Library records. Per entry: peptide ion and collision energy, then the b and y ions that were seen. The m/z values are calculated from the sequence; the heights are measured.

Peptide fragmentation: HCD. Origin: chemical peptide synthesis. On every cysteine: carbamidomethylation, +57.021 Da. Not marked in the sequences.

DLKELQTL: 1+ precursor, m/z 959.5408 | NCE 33
132.102(4)(y1)  229.118(6)(b2)  233.150(4)(y2)
357.213(22)(b3)  361.208(4)(y3)  474.292(1)(y4)
486.256(100)(b4)  599.340(50)(b5)  603.335(1)(y5)
727.398(19)(b6)  731.430(12)(y6)  828.446(7)(b7)
844.514(4)(y7)

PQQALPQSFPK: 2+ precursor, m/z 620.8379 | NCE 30
147.113(27)(y1)  226.119(100)(b2)  244.166(56)(y2)
352.192(5)(y6^2)  354.177(34)(b3)  391.234(5)(y3)
425.214(23)(b4)  538.298(24)(b5)  572.311(8)(y10^2)
703.377(76)(y6)  816.461(21)(y7)  887.499(25)(y8)
1015.557(40)(y9)

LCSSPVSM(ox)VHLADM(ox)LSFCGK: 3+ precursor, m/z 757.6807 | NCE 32
147.113(14)(y1)  204.134(22)(y2)  274.122(100)(b2)
361.154(7)(b3)  364.165(36)(y3)  511.233(26)(y4)
598.265(29)(y5)  647.800(14)(y11^2)  697.334(5)(y12^2)
711.349(16)(y6)  814.367(37)(y14^2)  858.385(18)(y7)
863.902(16)(y15^2)  912.428(98)(y16^2)  955.944(28)(y17^2)
973.412(5)(y8)  999.460(73)(y18^2)  1044.449(34)(y9)
1079.475(6)(y19^2)  1157.533(30)(y10)  1294.592(27)(y11)
1393.660(5)(y12)

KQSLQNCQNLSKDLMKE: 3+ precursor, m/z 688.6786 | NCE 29
148.060(74)(y1)  257.161(22)(b2)  276.155(100)(y2)
382.205(10)(y6^2)  407.196(24)(y3)  430.208(10)(b7^2)
457.277(20)(b4)  520.280(29)(y4)  551.259(20)(b9^2)
585.336(31)(b5)  607.801(18)(b10^2)  635.307(29)(y5)
683.329(98)(y11^2)  699.378(43)(b6)  763.402(16)(y6)
772.878(51)(b13^2)  804.379(18)(y13^2)  829.420(41)(b14^2)
850.434(73)(y7)  859.409(15)(b7)  894.940(37)(b15^2)
904.438(68)(y15^2)  963.518(26)(y8)  968.467(42)(y16^2)
987.468(23)(b8)  1077.561(19)(y9)  1101.511(15)(b9)

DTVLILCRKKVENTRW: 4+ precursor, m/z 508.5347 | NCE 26
205.097(1)(y1)  217.082(15)(b2)  316.150(2)(b3)
361.198(1)(y2)  429.234(1)(b4)  459.579(1)(y10^3)
466.751(1)(y7^2)  486.271(1)(b8^2)  497.273(6)(y11^3)
534.968(24)(y12^3)  542.318(1)(b5)  572.663(93)(y13^3)
576.289(1)(y4)  605.686(100)(y14^3)  609.680(1)(b15^3)
614.366(1)(b10^2)  639.368(3)(y15^3)  688.864(2)(y10^2)
705.331(1)(y5)  745.406(4)(y11^2)  801.948(3)(y12^2)
804.400(1)(y6)  858.491(1)(y13^2)  932.495(1)(y7)

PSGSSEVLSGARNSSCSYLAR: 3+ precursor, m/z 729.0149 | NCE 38
175.119(37)(y1)  185.092(23)(b2)  242.114(9)(b3)
246.156(6)(y2)  329.146(8)(b4)  359.240(4)(y3)
416.178(1)(b5)  522.303(3)(y4)  545.220(5)(b6)
607.291(3)(y10^2)  609.336(4)(y5)  642.809(2)(y11^2)
644.289(3)(b7)  671.320(9)(y12^2)  714.836(23)(y13^2)
769.366(4)(y6)  771.378(28)(y14^2)  820.912(31)(y15^2)
856.398(5)(y7)  885.434(12)(y16^2)  928.950(22)(y17^2)
943.430(6)(y8)  972.463(12)(b11)  972.466(12)(y18^2)
1000.976(50)(y19^2)  1044.492(100)(y20^2)  1057.473(9)(y9)

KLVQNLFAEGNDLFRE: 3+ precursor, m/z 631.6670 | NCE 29
148.060(26)(y1)  242.186(2)(b2)  292.182(8)(b5^2)
304.162(31)(y2)  341.255(9)(b3)  348.724(16)(b6^2)
397.196(3)(y6^2)  422.258(13)(b7^2)  425.706(2)(y7^2)
451.230(62)(y3)  457.777(9)(b8^2)  469.313(8)(b4)
490.228(5)(y8^2)  522.298(3)(b9^2)  525.746(3)(y9^2)
550.809(2)(b10^2)  564.314(44)(y4)  583.356(51)(b5)
599.280(4)(y10^2)  665.344(7)(b12^2)  696.440(95)(b6)
793.384(35)(y6)  843.509(50)(b7)  850.405(100)(y7)
873.470(13)(b15^2)  914.546(40)(b8)  979.448(43)(y8)
1043.588(12)(b9)  1050.485(51)(y9)  1100.610(5)(b10)
1197.553(8)(y10)

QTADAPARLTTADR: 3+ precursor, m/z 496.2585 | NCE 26
175.119(8)(y1)  230.114(6)(b2)  231.619(1)(y4^2)
361.183(2)(y3)  416.735(2)(y7^2)  452.254(4)(y8^2)
462.231(6)(y4)  500.780(100)(y9^2)  536.299(70)(y10^2)
563.278(5)(y5)  593.812(50)(y11^2)  629.331(56)(y12^2)
676.362(2)(y6)  679.855(16)(y13^2)

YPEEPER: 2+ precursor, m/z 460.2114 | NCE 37
175.119(32)(y1)  261.123(5)(b2)  304.162(3)(y2)
378.680(54)(y6^2)  390.166(2)(b3)  401.214(77)(y3)
519.209(1)(b4)  530.257(60)(y4)  659.299(100)(y5)
756.352(46)(y6)

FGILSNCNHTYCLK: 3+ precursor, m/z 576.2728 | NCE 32
147.113(26)(y1)  205.097(34)(b2)  260.197(12)(y2)
318.181(21)(b3)  411.202(1)(y6^2)  420.228(16)(y3)
468.224(1)(y7^2)  583.291(14)(y4)  605.261(22)(y9^2)
648.777(100)(y10^2)  684.339(20)(y5)  705.319(99)(y11^2)
761.861(13)(y12^2)  790.371(32)(y13^2)  821.397(14)(y6)
935.440(10)(y7)  1209.514(8)(y9)  1296.546(10)(y10)
1409.630(3)(y11)

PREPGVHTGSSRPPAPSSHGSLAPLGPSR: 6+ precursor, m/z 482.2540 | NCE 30
175.119(21)(y1)  180.106(12)(y3^2)  192.106(3)(b3^2)
208.616(3)(y4^2)  254.161(5)(b2)  258.473(2)(b7^3)
262.151(12)(y2)  265.158(2)(y5^2)  313.685(20)(y6^2)
349.203(10)(y7^2)  359.204(76)(y3)  383.204(10)(b3)
387.206(23)(b7^2)  416.225(100)(y4)  421.218(7)(b12^3)
437.730(10)(b8^2)  453.569(13)(b13^3)  509.599(14)(b15^3)
509.757(8)(b10^2)  529.309(36)(y5)  537.278(20)(b5)
570.961(6)(b17^3)  599.971(15)(b18^3)  626.362(60)(y6)
631.323(4)(b12^2)  636.346(23)(b6)  653.345(3)(y20^3)
664.665(6)(b20^3)  693.675(9)(b21^3)  697.399(23)(y7)
899.453(2)(b18^2)

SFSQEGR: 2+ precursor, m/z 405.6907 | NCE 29
175.119(9)(y1)  232.140(11)(y2)  235.108(14)(b2)
288.640(1)(y5^2)  322.140(1)(b3)  361.183(12)(y3)
362.175(2)(y6^2)  489.242(11)(y4)  576.274(100)(y5)
723.342(3)(y6)

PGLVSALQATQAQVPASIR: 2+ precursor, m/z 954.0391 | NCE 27
155.081(8)(b2)  175.119(9)(y1)  268.166(28)(b3)
288.203(4)(y2)  367.234(24)(b4)  375.235(6)(y3)
446.272(2)(y4)  454.266(9)(b5)  525.303(15)(b6)
543.325(100)(y5)  638.387(17)(b7)  642.393(17)(y6)
766.446(17)(b8)  770.452(15)(y7)  837.483(17)(b9)
841.489(24)(y8)  938.531(6)(b10)  969.548(15)(y9)
1066.589(7)(b11)  1070.595(41)(y10)  1137.626(6)(b12)
1141.632(41)(y11)  1265.685(9)(b13)  1269.691(43)(y12)
1364.753(28)(b14)  1382.775(27)(y13)  1453.812(16)(y14)
1540.844(31)(y15)  1639.913(5)(y16)

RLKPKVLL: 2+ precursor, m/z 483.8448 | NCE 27
132.102(1)(y1)  245.186(14)(y2)  270.192(1)(b2)
312.221(12)(b5^2)  344.254(1)(y3)  361.755(33)(b6^2)
398.287(6)(b3)  418.297(100)(b7^2)  569.402(3)(y5)
623.435(15)(b5)  722.504(20)(b6)  810.581(1)(y7)
835.588(1)(b7)